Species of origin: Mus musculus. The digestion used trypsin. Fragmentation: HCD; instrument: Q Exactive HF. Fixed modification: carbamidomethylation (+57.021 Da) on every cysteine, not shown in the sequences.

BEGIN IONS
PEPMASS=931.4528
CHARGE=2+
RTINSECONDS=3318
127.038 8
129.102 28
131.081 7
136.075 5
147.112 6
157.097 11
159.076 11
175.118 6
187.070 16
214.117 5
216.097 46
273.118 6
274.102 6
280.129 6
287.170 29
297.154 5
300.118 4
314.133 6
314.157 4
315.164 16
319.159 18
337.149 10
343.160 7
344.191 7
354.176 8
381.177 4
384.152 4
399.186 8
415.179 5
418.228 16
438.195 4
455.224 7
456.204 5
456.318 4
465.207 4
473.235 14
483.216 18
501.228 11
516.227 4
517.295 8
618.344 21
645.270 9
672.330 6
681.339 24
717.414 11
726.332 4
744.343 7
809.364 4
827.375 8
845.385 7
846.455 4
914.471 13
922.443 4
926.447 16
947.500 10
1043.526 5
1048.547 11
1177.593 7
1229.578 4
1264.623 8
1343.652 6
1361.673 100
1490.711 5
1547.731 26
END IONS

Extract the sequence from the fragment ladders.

Neutral mass 1860.891 Da (precursor m/z 931.4528, 2+).

y-ion ladder, read starting at the C-terminus, from H2O plus a proton (19.018):
y1 147.112: +128.094 = K
y3 319.159: +172.047 = tentatively D + G, order unknown
y4 418.228: +99.069 = V
y5 517.295: +99.067 = V
y6 618.344: +101.049 = T
y7 717.414: +99.070 = V
y8 846.455: +129.041 = E
y9 947.500: +101.045 = T
y10 1048.547: +101.047 = T
y11 1177.593: +129.046 = E
y12 1264.623: +87.030 = S
y13 1361.673: +97.050 = P
y14 1490.711: +129.038 = E
y15 1547.731: +57.020 = G
Beyond the last y ion, up to the whole peptide (MH+): 314.17 = tentatively K + W, order unknown

Stepping through the b ions from the N-terminus, beginning from a proton (1.007):
b2 159.076: +158.069 = tentatively A + S, or G + T, order unknown
b3 216.097: +57.021 = G
b4 315.164: +99.067 = V
b ion 501.228: +186.064 = tentatively W, or A + D, or E + G, order unknown

So far the sequence reads {158.069}GVGEPSETTEVTVV{172.047}K, with masses in place of the unread parts.

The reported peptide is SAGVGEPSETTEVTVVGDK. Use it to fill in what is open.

SA weighs 158.069, for the gap of 158.069.
GD weighs 172.048, for the gap of 172.047.
Peptide mass: 1860.895 Da (calculated).

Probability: 99%
Fragment assignments: 129.102: y1-H2O, 131.081: a2, 147.112: y1, 157.097: GV internal, 159.076: b2, 187.070: GE internal, 214.117: GVG internal, 216.097: b3, 287.170: a4, 297.154: b4-H2O, 314.133: EPS internal, 315.164: b4, 319.159: y3, 343.160: GVGE internal, 354.176: b5-H2O, 415.179: PSET internal, 418.228: y4, 473.235: a6, 483.216: b6-H2O, 501.228: b6, 516.227: PSETT internal, 517.295: y5, 618.344: y6, 645.270: PSETTE internal, 672.330: y13-H2O^2, 681.339: y13^2, 717.414: y7, 846.455: y8, 922.443: precursor-H2O^2, 947.500: y9, 1048.547: y10, 1177.593: y11, 1264.623: y12, 1343.652: y13-H2O, 1361.673: y13, 1490.711: y14, 1547.731: y15